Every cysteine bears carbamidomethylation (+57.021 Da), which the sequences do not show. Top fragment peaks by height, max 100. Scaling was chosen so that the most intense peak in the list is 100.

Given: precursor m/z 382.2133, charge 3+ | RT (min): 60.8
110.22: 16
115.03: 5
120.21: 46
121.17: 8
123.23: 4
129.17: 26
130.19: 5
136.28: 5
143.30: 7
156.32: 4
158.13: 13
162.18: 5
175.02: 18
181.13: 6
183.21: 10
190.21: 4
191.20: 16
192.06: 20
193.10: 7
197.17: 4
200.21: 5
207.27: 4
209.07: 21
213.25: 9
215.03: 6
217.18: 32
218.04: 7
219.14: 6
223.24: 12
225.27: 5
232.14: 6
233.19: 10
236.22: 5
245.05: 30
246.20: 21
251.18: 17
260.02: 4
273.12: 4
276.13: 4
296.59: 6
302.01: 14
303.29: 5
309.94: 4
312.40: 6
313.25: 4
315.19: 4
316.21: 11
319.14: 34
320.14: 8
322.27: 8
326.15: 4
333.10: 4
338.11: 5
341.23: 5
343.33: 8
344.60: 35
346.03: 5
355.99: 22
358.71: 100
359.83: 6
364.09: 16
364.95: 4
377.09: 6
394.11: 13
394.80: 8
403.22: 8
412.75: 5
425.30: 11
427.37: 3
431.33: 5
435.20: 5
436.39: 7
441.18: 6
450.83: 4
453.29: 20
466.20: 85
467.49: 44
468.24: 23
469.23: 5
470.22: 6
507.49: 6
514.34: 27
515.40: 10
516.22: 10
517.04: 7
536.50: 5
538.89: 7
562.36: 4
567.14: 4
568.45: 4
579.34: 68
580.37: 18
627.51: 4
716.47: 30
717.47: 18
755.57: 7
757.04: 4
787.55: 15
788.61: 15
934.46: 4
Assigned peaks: 110.22 H immonium, 120.21 F immonium, 158.13 y1-NH3+, 175.02 y1+, 183.21 a2+, 232.14 y2+, 319.14 y3+, 344.60 y9+++, 358.71 y6++, 394.11 y7++, 466.20 y4+, 467.49 y8++, 516.22 y9++, 579.34 y5+, 580.37 y5+ iso1, 716.47 y6+, 787.55 y7+, 934.46 y8+
Proposed sequence: LPFAHLFSGR (secure)
Modified residues: none | Chemical formula: C55H81N15O12 | Intensity explained: 44% | Backbone bonds with an ion: 9 of 9 | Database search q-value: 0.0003 | Observed mass: 1143.618 Da | Stretches of unproven order: none

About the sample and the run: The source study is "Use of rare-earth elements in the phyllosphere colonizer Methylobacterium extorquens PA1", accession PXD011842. The sample is from Methylorubrum extorquens PA1. Recorded for this sample: strain: PA1; material: bacterial cells. enzyme=trypsin. The mass spectrometer used was Orbitrap Fusion, with HCD as the fragmentation method. Fragment m/z values are accurate only to about 0.5.